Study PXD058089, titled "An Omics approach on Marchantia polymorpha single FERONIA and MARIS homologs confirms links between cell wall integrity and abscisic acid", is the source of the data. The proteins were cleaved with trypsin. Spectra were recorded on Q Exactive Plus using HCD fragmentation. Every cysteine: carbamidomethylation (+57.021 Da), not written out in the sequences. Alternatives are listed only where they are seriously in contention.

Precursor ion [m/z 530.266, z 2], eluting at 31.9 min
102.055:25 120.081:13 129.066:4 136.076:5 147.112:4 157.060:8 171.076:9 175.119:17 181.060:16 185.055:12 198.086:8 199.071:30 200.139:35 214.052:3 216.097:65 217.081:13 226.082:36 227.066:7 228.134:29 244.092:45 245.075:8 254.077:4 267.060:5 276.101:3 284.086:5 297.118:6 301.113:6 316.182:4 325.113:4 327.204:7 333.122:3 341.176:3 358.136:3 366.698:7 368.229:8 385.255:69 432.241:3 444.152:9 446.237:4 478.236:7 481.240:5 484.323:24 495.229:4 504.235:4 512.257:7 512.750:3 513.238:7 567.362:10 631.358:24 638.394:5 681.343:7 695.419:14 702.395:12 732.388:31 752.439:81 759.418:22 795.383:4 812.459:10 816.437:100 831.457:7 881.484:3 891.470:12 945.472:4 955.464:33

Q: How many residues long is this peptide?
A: Number of residues: 10.

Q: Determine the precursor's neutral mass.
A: Multiplying (m/z − 1.00728) by 2 gives a neutral mass of 1058.517 Da.

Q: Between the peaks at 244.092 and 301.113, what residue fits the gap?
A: The two peaks differ by 57.021; this matches glycine (G), residue mass 57.021.

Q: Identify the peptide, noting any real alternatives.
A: NEGGAM(+15.99)VPIR
Probability correct: 99%

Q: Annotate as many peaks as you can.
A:
ion	m/z
immonium E	102.055
GA internal	129.066
y1	175.119
a2	216.097
b2-H2O	226.082
b2-NH3	227.066
b2	244.092
GAM(+15.99) internal	276.101
b3-NH3	284.086
b3	301.113
y5^2	316.182
GGAM(+15.99) internal	333.122
b4	358.136
y3-NH3	368.229
y3	385.255
y4	484.323
y5-CH4SO	567.362
y5	631.358
y6-CH4SO	638.394
y7-CH4SO	695.419
y6	702.395
y8-CH4SO	752.439
y7	759.418
y8	816.437
y9-CH4SO	881.484
y9	945.472

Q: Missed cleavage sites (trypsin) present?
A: Zero missed sites.